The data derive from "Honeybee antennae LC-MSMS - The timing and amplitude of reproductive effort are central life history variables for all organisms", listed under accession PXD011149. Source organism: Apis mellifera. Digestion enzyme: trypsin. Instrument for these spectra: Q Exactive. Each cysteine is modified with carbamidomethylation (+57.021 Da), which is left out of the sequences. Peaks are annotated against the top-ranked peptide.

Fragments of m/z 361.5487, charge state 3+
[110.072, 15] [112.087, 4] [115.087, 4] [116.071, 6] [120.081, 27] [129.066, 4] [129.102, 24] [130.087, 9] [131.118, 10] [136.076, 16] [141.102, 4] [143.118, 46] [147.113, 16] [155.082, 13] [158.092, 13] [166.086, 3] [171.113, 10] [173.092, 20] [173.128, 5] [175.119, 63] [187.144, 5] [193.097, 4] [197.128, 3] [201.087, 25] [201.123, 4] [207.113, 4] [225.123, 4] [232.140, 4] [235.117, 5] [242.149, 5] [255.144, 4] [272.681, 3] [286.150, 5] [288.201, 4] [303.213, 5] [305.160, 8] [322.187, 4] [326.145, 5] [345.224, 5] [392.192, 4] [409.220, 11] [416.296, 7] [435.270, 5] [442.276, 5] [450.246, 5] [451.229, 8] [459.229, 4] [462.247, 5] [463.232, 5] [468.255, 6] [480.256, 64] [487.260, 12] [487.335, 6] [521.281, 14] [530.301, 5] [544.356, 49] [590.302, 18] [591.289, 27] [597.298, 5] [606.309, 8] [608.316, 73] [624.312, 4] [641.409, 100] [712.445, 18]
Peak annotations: 175.119 (y1), 303.213 (y2), 416.296 (y3), 487.335 (y4), 544.356 (y5), 272.681 (y5++), 641.409 (y6), 712.445 (y7), 171.113 (b2), 242.149 (b3), 158.092 (y1-NH3), 143.118 (a2), 112.087 (imm(R-NH3))
Best candidate: GLAEAPGAIKR [99%]
Mods: none | Precursor error: -0.1 ppm | Share of listed intensity explained: 37% | Protein match: Longitudinals lacking protein-like (725311, A0A7M7IGU8) | Residues: 115-125 | Protein's organism: Apis mellifera | Neutral mass: 1081.624 Da | Order not fixed by the main ion series: G1-L2